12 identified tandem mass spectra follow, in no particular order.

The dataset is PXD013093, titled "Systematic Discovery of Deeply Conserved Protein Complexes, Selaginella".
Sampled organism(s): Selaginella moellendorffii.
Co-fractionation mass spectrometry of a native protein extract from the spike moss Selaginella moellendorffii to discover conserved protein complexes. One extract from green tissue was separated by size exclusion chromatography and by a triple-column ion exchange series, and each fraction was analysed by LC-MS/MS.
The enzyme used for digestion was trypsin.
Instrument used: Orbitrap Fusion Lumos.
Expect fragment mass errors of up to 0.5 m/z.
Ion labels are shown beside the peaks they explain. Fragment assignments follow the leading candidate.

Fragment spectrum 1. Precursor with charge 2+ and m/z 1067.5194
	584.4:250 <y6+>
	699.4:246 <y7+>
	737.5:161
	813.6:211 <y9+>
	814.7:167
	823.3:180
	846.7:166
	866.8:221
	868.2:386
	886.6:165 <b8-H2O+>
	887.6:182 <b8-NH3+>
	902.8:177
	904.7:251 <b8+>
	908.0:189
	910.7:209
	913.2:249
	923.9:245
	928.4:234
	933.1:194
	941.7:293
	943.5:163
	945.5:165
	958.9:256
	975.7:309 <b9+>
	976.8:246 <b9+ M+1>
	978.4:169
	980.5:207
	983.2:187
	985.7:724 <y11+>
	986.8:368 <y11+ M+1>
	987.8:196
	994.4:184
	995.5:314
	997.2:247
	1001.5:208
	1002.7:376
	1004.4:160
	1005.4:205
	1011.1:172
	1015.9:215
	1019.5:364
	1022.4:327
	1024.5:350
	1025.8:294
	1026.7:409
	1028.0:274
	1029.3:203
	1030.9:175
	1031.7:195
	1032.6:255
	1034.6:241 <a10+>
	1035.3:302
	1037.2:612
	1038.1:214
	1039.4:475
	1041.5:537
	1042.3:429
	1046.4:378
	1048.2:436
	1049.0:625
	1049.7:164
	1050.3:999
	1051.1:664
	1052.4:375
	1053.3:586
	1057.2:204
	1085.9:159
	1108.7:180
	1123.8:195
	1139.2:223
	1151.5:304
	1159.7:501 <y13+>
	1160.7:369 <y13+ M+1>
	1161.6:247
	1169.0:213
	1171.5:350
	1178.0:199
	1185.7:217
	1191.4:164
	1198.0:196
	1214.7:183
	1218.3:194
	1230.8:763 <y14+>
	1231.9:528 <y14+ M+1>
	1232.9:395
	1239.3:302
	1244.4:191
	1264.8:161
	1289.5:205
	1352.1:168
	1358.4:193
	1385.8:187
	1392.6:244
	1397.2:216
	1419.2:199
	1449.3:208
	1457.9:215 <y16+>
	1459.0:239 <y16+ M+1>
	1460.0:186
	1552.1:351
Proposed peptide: IEESAFQVASSGDGGDPVAAVK
Chance of being right: 90%
Chemical formula: C91H144N24O35; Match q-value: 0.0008; Precursor neutral mass: 2133.024 Da

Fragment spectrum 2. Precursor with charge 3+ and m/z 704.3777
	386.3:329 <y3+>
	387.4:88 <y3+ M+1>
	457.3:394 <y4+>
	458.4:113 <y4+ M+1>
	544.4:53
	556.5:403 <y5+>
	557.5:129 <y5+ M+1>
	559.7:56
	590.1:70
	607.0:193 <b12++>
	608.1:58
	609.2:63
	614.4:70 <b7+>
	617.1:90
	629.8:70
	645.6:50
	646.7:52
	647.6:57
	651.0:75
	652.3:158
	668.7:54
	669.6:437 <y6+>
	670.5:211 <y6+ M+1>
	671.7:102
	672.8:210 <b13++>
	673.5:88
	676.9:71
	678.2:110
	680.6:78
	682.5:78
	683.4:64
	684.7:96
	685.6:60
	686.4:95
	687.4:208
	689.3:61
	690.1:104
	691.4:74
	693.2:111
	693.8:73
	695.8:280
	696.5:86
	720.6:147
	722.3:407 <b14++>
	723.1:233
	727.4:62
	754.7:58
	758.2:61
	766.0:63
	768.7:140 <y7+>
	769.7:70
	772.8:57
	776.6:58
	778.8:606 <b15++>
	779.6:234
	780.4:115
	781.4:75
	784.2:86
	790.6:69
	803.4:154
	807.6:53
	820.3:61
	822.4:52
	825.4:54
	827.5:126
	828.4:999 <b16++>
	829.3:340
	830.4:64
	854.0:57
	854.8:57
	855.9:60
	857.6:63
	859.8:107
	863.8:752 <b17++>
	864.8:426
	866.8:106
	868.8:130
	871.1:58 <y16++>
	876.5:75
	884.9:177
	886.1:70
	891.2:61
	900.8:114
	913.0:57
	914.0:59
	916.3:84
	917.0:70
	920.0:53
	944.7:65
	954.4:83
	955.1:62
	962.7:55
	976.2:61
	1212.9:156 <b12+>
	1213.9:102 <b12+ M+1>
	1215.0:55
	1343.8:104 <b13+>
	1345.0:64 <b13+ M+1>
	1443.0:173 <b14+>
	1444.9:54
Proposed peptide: AGELTAAELENLMVIVANPR
Chance of being right: 90%
Chemical formula: C91H155N25O30S; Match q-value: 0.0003; Precursor neutral mass: 2110.111 Da

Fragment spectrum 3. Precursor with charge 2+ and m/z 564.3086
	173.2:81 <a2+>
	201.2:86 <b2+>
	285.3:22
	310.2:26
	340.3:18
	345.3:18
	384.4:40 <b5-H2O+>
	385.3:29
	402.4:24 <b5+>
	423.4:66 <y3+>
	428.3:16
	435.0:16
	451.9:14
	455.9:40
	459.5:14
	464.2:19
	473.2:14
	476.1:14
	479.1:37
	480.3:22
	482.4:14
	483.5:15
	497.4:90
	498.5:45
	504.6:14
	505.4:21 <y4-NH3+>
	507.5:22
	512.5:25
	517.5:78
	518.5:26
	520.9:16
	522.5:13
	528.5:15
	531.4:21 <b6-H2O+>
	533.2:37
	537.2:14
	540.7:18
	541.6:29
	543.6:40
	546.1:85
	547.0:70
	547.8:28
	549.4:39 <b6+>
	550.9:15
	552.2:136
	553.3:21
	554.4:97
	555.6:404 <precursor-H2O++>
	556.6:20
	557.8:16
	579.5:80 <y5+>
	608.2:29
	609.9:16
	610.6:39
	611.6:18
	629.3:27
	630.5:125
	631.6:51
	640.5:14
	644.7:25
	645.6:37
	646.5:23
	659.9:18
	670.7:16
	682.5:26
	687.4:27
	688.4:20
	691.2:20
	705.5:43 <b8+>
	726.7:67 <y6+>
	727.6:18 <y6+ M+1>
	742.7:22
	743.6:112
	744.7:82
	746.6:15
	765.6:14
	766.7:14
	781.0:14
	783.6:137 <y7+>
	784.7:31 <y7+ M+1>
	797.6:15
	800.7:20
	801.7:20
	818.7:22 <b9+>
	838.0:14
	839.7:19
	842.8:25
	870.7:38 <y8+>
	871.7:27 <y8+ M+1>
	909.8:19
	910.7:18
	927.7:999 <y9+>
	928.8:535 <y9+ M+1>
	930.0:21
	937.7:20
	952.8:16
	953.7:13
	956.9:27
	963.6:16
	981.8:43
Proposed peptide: SIGSGFGVLYK
Chance of being right: 99%
Chemical formula: C53H82N12O15; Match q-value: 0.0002; Precursor neutral mass: 1126.603 Da

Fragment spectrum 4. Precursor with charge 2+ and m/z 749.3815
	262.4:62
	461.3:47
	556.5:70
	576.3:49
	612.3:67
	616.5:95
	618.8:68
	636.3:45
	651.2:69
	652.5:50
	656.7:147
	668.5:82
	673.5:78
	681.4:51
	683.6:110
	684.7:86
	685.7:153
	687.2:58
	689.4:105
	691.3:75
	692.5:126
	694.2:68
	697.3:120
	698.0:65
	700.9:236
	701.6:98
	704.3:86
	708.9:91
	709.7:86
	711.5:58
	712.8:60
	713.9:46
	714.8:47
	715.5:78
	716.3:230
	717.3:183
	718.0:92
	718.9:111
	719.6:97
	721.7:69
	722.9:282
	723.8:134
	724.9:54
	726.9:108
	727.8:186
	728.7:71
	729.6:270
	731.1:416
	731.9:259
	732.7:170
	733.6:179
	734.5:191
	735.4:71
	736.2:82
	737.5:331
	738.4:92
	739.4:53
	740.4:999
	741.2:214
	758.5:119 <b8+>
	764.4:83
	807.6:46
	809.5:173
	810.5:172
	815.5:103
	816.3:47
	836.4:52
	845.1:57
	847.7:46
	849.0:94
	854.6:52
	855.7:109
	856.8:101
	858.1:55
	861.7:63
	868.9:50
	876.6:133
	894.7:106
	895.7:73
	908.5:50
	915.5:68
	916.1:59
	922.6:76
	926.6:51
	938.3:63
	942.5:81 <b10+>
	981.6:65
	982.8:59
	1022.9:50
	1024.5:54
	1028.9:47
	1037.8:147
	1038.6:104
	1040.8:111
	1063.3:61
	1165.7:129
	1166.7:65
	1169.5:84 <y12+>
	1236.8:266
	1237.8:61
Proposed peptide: GEAAEGKDPSPAALGK
Chance of being right: 90%
Chemical formula: C63H104N18O24; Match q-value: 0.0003; Precursor neutral mass: 1496.748 Da

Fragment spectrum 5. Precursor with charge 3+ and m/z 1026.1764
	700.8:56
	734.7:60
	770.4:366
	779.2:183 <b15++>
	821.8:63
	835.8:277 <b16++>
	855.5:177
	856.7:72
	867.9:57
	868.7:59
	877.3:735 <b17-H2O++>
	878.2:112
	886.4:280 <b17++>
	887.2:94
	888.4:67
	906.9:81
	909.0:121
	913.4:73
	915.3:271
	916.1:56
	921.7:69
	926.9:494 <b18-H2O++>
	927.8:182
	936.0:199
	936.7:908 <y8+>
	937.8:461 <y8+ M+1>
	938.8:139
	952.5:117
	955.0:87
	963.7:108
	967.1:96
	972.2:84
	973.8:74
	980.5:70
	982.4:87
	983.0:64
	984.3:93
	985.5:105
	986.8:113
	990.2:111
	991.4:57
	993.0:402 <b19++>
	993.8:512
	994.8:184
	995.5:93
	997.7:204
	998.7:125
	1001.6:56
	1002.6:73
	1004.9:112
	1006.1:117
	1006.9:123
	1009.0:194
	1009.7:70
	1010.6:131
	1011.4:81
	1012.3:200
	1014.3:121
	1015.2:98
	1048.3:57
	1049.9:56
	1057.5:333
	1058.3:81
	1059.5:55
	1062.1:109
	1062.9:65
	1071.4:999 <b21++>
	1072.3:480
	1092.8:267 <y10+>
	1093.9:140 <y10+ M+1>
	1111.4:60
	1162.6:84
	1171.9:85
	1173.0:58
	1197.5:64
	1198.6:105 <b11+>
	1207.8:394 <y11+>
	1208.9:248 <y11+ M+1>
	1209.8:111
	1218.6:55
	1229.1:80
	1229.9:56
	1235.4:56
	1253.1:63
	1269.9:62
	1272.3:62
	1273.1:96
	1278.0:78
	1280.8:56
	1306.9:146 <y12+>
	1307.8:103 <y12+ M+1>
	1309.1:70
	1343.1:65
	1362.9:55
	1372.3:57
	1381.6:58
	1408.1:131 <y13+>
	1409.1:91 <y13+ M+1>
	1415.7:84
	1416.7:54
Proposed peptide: [-17.0265]-QIEDLDHHAGVEASALTVDGVPVDTYITK
Chance of being right: 90%
Chemical formula: C135H210N34O48; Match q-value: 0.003; Protein's organism: Selaginella moellendorffii; Precursor neutral mass: 3075.507 Da

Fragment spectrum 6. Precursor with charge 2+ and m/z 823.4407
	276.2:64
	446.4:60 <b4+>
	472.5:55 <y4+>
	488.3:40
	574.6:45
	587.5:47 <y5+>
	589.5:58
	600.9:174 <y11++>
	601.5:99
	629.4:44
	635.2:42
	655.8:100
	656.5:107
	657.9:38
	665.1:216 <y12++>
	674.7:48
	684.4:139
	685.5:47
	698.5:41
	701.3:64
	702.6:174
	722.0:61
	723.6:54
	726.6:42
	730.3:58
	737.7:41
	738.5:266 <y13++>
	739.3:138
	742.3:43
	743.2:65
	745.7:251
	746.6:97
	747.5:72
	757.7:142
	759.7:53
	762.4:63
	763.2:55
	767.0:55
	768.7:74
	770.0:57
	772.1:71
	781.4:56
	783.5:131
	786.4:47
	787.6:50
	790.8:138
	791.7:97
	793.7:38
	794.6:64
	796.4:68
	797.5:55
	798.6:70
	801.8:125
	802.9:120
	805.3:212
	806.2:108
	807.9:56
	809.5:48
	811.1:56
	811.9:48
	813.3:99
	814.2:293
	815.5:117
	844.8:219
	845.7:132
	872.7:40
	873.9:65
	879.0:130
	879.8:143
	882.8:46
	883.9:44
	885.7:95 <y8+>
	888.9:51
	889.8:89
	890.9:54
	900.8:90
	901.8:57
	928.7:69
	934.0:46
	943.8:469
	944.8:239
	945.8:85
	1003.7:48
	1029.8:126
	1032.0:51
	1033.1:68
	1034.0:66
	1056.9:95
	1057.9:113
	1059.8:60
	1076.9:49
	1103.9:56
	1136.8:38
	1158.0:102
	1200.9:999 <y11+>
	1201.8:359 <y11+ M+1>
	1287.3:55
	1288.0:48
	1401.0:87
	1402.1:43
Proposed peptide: AVFQPAM[+15.9949]QGLDLIAR
Chance of being right: 99%
Chemical formula: C73H120N20O21S; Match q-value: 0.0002; Precursor neutral mass: 1644.867 Da

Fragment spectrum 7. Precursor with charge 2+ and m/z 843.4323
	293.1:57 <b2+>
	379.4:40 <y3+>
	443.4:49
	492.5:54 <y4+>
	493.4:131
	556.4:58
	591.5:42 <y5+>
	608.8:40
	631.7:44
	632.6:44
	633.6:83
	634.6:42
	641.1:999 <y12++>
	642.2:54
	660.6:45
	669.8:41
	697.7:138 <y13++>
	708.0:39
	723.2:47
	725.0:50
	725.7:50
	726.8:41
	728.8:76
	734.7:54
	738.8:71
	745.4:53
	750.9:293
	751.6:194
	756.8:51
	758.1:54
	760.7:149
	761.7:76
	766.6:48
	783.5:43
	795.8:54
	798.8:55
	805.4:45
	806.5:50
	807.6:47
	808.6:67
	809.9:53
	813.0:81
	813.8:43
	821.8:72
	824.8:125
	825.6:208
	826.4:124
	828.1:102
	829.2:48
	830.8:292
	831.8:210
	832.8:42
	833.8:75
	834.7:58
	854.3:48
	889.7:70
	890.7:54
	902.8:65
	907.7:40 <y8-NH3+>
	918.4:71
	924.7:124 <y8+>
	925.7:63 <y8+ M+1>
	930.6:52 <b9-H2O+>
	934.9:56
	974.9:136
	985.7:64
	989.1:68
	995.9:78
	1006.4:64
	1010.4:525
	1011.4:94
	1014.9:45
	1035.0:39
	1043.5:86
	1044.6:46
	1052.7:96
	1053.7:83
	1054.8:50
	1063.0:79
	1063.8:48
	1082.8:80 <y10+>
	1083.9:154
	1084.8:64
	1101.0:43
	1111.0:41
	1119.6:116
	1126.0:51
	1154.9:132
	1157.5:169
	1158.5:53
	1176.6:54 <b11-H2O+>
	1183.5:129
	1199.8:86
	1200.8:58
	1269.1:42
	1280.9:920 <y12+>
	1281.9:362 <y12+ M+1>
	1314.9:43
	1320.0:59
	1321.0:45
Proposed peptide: EYIPTSADAFVLGFR
Chance of being right: 99%
Chemical formula: C79H116N18O23; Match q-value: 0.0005; Protein's organism: Selaginella moellendorffii; Precursor neutral mass: 1684.850 Da

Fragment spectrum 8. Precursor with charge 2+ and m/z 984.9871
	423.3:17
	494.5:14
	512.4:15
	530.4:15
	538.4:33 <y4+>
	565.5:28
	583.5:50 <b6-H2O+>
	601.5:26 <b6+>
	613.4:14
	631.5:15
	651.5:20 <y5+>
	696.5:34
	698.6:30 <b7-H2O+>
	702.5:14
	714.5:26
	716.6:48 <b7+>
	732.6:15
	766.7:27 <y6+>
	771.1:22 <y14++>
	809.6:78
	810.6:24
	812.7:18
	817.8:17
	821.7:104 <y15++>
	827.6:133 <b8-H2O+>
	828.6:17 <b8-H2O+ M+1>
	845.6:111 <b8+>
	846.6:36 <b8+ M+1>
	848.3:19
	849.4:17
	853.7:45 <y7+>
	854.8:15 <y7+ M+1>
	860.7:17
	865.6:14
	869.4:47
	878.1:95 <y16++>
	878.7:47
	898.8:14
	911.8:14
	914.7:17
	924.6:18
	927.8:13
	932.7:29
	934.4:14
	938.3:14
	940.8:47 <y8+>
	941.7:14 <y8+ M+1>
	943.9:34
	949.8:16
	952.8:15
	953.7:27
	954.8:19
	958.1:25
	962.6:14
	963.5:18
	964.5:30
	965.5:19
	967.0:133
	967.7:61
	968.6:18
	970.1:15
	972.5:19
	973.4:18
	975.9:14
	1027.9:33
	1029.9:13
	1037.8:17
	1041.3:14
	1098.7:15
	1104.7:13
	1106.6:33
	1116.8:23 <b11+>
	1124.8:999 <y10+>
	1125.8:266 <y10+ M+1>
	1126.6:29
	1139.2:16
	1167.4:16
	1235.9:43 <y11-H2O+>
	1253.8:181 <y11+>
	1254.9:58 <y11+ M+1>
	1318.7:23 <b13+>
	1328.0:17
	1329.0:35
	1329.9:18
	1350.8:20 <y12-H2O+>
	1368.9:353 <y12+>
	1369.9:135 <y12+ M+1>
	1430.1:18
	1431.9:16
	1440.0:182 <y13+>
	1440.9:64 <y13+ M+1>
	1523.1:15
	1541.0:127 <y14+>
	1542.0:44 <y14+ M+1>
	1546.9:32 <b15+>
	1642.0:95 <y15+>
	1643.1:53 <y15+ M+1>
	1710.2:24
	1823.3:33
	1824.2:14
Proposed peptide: TLITTADEPSSSDLDYIK
Chance of being right: 99%
Chemical formula: C85H137N19O34; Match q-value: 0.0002; Protein's organism: Selaginella moellendorffii; Precursor neutral mass: 1967.960 Da

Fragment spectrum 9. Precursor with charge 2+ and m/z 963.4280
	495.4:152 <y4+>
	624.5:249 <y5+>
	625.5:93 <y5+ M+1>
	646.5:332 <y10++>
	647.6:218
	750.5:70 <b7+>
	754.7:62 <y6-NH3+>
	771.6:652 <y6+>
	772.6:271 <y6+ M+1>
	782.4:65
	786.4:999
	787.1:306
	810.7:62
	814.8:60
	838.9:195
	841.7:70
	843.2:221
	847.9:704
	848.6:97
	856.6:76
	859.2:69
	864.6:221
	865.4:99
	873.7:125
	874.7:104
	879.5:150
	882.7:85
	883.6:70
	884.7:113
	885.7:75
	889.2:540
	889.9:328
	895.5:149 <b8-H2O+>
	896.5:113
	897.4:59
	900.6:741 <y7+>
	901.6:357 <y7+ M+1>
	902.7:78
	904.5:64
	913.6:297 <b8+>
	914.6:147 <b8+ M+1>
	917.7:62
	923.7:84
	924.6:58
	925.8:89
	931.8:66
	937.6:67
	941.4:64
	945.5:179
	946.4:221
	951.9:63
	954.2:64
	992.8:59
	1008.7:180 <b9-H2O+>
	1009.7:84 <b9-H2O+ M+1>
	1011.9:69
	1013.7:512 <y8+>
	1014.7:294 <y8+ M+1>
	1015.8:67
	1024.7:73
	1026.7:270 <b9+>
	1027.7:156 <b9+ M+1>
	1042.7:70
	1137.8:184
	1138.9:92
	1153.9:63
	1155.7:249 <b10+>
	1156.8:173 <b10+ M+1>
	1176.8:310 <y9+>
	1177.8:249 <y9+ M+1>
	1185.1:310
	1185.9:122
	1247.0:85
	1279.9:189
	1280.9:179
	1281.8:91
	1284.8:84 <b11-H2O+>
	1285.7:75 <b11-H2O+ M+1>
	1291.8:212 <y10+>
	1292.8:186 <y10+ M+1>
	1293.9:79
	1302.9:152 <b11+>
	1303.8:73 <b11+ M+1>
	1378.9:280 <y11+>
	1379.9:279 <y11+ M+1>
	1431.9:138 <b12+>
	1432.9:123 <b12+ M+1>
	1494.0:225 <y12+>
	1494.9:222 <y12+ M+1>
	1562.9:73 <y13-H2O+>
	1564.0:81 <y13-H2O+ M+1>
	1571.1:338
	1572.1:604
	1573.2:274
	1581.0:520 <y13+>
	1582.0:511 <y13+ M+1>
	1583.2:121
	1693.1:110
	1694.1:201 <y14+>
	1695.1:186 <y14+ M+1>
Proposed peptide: TMISDSDYLEFENFSK
Chance of being right: 99%
Chemical formula: C85H124N18O31S; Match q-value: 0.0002; Protein's organism: Selaginella moellendorffii; Precursor neutral mass: 1924.841 Da

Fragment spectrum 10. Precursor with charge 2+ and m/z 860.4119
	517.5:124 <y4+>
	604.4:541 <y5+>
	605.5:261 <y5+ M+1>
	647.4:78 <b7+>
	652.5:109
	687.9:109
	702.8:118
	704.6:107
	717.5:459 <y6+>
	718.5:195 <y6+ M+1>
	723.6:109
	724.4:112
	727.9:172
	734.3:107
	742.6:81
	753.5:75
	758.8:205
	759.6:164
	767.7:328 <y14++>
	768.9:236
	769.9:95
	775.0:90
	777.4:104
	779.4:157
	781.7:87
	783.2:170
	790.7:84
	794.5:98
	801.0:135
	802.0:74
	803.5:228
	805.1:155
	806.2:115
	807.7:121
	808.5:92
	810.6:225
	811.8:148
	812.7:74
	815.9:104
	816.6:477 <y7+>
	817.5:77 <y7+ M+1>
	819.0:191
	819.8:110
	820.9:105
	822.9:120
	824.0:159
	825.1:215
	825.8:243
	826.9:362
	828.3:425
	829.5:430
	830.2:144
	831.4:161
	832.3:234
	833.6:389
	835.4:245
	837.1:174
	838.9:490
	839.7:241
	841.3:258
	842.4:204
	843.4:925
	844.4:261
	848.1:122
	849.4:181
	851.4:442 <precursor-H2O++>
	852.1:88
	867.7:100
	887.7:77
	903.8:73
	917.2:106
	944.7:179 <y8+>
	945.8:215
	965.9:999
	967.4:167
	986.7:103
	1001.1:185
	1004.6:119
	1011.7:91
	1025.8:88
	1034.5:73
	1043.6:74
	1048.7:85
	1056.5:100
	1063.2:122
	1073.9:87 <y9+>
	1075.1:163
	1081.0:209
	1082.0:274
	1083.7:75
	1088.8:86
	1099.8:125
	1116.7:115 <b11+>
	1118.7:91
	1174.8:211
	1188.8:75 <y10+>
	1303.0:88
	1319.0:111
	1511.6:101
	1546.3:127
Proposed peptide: VSSGSNDEQVLSNEVR
Chance of being right: 99%
Chemical formula: C68H114N22O30; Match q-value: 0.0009; Protein's organism: Selaginella moellendorffii; Precursor neutral mass: 1718.809 Da

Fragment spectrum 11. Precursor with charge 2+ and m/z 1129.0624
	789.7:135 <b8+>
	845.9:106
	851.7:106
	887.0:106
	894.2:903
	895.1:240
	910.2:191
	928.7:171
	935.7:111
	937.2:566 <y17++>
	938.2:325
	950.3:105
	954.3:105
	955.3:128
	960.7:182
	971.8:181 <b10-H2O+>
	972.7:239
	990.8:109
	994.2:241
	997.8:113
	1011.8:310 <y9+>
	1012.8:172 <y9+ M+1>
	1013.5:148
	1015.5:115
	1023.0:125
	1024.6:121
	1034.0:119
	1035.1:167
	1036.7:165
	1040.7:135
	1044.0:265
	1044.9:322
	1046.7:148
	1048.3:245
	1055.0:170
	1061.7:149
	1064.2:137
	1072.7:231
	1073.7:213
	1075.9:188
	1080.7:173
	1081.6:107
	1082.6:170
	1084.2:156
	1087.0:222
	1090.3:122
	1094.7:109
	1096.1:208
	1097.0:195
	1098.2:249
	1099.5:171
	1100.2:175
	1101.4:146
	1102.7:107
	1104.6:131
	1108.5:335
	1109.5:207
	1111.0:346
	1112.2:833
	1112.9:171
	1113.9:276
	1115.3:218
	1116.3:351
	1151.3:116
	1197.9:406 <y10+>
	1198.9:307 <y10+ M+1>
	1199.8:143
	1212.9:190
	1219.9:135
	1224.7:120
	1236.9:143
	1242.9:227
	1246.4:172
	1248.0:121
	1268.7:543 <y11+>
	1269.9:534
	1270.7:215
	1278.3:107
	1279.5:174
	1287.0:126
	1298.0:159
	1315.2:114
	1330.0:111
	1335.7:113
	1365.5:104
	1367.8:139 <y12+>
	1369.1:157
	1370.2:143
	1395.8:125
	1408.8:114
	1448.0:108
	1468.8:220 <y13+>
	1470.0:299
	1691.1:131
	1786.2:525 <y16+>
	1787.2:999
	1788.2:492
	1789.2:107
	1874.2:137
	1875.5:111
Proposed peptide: AVTLSPGYTVAWNNLGSSYEK
Chance of being right: 90%
Chemical formula: C102H153N25O33; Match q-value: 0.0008; Protein's organism: Selaginella moellendorffii; Precursor neutral mass: 2256.110 Da

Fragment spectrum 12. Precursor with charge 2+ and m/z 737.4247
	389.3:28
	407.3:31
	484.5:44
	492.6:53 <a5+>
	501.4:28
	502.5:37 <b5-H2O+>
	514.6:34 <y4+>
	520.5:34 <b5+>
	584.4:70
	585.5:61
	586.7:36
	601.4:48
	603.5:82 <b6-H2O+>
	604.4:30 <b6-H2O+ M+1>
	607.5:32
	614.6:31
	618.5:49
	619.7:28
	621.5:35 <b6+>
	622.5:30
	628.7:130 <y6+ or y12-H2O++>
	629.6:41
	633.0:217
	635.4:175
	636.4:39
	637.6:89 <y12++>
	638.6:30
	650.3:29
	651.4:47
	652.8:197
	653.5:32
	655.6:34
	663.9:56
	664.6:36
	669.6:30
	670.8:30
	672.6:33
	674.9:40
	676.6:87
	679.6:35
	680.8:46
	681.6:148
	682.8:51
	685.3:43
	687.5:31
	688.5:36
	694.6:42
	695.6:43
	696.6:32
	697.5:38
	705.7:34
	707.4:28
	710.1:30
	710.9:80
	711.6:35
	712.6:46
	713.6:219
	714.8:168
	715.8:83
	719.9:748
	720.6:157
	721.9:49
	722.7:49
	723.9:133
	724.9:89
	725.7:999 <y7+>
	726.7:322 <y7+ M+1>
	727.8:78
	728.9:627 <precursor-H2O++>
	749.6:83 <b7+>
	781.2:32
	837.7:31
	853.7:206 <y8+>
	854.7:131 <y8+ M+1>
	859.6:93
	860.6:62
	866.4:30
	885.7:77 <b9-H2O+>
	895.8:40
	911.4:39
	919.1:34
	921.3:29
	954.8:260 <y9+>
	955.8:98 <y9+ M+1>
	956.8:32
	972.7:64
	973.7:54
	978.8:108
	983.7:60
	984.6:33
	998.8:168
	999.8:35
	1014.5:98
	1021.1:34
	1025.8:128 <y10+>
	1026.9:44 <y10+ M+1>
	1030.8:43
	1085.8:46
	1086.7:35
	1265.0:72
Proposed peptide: ISTFATQPGGLILR
Chance of being right: 99%
Chemical formula: C67H112N18O19; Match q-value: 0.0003; Protein's organism: Selaginella moellendorffii; Precursor neutral mass: 1472.835 Da